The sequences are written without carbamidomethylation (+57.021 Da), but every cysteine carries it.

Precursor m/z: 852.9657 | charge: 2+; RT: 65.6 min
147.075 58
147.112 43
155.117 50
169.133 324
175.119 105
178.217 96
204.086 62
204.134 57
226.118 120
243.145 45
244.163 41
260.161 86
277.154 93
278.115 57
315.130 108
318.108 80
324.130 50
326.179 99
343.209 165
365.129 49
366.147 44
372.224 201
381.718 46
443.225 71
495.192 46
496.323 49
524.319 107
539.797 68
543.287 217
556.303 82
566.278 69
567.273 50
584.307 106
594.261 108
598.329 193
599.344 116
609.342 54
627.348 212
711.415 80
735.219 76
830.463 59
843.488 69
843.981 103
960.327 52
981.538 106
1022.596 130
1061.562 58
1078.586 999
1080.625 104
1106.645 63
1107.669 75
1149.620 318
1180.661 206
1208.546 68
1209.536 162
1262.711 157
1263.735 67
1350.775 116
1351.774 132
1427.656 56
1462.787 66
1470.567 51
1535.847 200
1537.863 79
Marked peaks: 175.12 = y1, 226.12 = b2-NH3, 243.15 = b2, 315.13 = int. NEA, 326.18 = y3-NH3, 343.21 = y3, 443.23 = b4, 524.32 = b10(2+), 539.80 = y10(2+), 543.29 = y5, 556.30 = b5, 609.34 = b6-H2O, 627.35 = b6, 981.54 = y9, 1061.56 = y10-NH3, 1078.59 = y10, 1149.62 = y11, 1262.71 = y12, 1462.79 = y14
Top hit: KNEALAPPLLDAEPAR (prob. 0.99)
Mods: none; Formula: C75H125N21O24; Theoretical neutral mass: 1703.9206 Da; Intensity explained: 43%; Bond coverage: 9 of 15; From protein: Alpha-1,6-mannosyl-glycoprotein 2-beta-N-acetylglucosaminyltransferase (MGAT2, Q10469); Taxon: Homo sapiens; Neutral mass: 1703.917 Da; Order taken from the database: K1-N2, E3-A4, P8-L10, A12-E13, P14-A15

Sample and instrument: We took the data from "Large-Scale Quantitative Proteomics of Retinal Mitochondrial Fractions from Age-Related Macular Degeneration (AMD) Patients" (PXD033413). Organism(s): Homo sapiens. The sample: material: retinal pigment epithelium, organelle-enriched fraction; clinical group: early AMD (Minnesota Grading System stage 2). Protease used: trypsin. MS instrument: Orbitrap Fusion Lumos.